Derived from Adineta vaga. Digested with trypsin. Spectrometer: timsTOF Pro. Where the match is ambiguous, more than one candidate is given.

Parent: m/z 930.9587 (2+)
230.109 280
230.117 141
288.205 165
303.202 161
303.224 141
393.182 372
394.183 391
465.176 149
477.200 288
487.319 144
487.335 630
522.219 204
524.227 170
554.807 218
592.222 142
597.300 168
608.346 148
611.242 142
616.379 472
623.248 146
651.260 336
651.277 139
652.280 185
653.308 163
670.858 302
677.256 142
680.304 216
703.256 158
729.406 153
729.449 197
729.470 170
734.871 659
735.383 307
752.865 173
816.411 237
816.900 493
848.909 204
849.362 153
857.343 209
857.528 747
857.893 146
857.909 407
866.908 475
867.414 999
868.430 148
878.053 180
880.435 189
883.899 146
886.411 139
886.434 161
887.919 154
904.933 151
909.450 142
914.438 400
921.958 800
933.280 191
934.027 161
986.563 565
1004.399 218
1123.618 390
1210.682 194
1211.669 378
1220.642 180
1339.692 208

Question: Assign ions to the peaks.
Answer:
  230.117 b2
  393.182 b3
  487.335 y4
  522.219 b4
  616.379 y5
  651.260 b5
  729.470 y6
  734.871 y12(2+)
  816.411 y13(2+)
  848.909 b14-H2O(2+)
  857.343 b7-H2O
  857.528 y7
  857.909 b14(2+)
  880.435 y14(2+)
  921.958 p-H2O(2+)
  986.563 y8
  1004.399 b8
  1123.618 y9
  1339.692 y11

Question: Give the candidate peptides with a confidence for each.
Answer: TQYEESHEQIEALRK (confidence 0.99)